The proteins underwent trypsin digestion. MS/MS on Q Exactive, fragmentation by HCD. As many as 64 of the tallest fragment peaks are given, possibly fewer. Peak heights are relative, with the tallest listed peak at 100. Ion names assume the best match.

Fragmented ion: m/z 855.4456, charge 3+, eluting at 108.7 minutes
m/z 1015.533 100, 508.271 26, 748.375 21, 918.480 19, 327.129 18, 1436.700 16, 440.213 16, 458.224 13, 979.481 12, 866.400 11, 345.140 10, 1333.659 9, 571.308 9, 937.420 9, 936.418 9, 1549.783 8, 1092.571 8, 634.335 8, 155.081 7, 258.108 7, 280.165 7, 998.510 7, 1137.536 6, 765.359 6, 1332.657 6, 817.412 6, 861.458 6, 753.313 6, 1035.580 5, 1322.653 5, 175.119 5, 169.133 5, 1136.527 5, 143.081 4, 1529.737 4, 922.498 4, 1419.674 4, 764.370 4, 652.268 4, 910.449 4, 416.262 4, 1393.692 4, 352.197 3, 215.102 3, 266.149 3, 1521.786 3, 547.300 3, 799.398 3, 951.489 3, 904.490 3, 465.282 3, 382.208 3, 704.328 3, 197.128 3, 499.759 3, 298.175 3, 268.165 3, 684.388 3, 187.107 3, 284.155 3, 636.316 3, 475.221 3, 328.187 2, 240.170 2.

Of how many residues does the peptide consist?
The peptide has 23 residues.

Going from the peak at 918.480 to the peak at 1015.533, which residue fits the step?
Subtraction gives 97.053, which matches the residue mass of proline (P) (97.053).

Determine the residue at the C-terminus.
R = arginine.

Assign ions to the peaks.
175.12: y1+ +R
416.26: y3+ +LQ
547.30: y4+ +M
634.34: y5+ +S
748.38: y6+ +N
861.46: y7+ +I
918.48: y8+ +G
1015.53: y9+ +P
508.27: y9++
1529.74: y14+
143.08: b1+ +[Carbamyl]-V
258.11: b2+ +D
345.14: b3+ +S
458.22: b4+ +I
571.31: b5+ +L
684.39: b6+ +L
922.50: b8+ +TH
1035.58: b9+ +I
1322.65: b12+ +GDD
1436.70: b13+ +N
1549.78: b14+ +L
998.51: y9-NH3+
499.76: y9-NH3++
327.13: b3-H2O+
440.21: b4-H2O+
904.49: b8-H2O+
1419.67: b13-NH3+
1521.79: a14+
155.08: int. PG
268.17: int. LPG
352.20: int. LTH
382.21: int. NLPG
465.28: int. LLTH

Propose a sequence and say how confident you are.
[Carbamyl]-VDSILLTHIGDDNLPGINSMLQR
Confidence: fairly confident, 85%